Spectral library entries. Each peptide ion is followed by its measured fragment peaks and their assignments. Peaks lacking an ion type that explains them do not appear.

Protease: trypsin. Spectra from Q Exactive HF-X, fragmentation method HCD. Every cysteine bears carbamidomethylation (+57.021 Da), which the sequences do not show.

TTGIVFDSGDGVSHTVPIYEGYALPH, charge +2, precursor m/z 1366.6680
211.144 <19> <int(PI)>,
235.119 <443> <y2-H2O>,
242.113 <26> <b3-H2O>,
253.129 <999> <y2>,
260.123 <54> <b3>,
345.212 <57> <a4>,
350.134 <16> <int(FDS)>,
355.195 <20> <b4-H2O>,
366.214 <86> <y3>,
373.207 <82> <b4>,
437.249 <47> <y4>,
444.278 <22> <a5>,
454.266 <26> <b5-H2O>,
472.276 <58> <b5>,
503.251 <26> <int(PIYE)>,
560.267 <18> <int(PIYEG)>,
600.315 <17> <y5>,
601.326 <18> <b6-H2O>,
657.335 <87> <y6>,
734.362 <30> <b7>,
786.373 <34> <y7>,
949.432 <51> <y8>,
993.444 <31> <b10>,
999.974 <22> <y19^2+>,
1000.470 <31> <y19^2+ iso1>,
1050.489 <16> <b11>,
1057.992 <20> <b21-H2O^2+>,
1131.018 <20> <y21^2+>,
1131.539 <38> <b12-H2O>,
1149.526 <20> <b12>,
1159.578 <270> <y10>,
1180.561 <17> <y22^2+>,
1218.566 <21> <b13-H2O>,
1258.637 <36> <y11>,
1345.632 <19> <a14>,
1355.609 <31> <b14-H2O>,
1357.649 <58> <parent-H2O^2+>,
1359.681 <30> <y12>,
1373.640 <48> <b14>,
1456.651 <28> <b15-H2O>,
1474.679 <96> <b15>,
1496.754 <47> <y13>,
1545.744 <24> <a16>,
1555.731 <116> <b16-H2O>,
1573.749 <276> <b16>,
1583.793 <77> <y14>,
1739.872 <67> <y16>,
1783.859 <41> <b18>,
1911.896 <21> <y18>,
1946.928 <27> <b19>,
1998.966 <39> <y19>,
2075.988 <47> <b20>,
2261.016 <36> <y21>,
2296.061 <42> <b22>,
2462.160 <31> <b24-H2O>,
2480.159 <274> <b24>
Match probability: 99%

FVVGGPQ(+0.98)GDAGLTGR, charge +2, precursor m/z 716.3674
120.081 <999> <imm(F)>,
158.093 <91> <y1-NH3>,
175.119 <533> <y1>,
214.118 <117> <int(VGG)>,
219.149 <805> <a2>,
242.150 <339> <int(AGL)>,
247.144 <668> <b2>,
333.191 <146> <y3>,
346.216 <108> <b3>,
486.741 <290> <y10^2+>,
503.298 <162> <y5>,
515.253 <188> <y11^2+>,
574.331 <240> <y6>,
593.296 <163> <y13^2+>,
746.376 <235> <y8>,
972.481 <390> <y10>,
1029.485 <146> <y11>,
1086.521 <560> <y12>,
1185.578 <343> <y13>
Match probability: 98%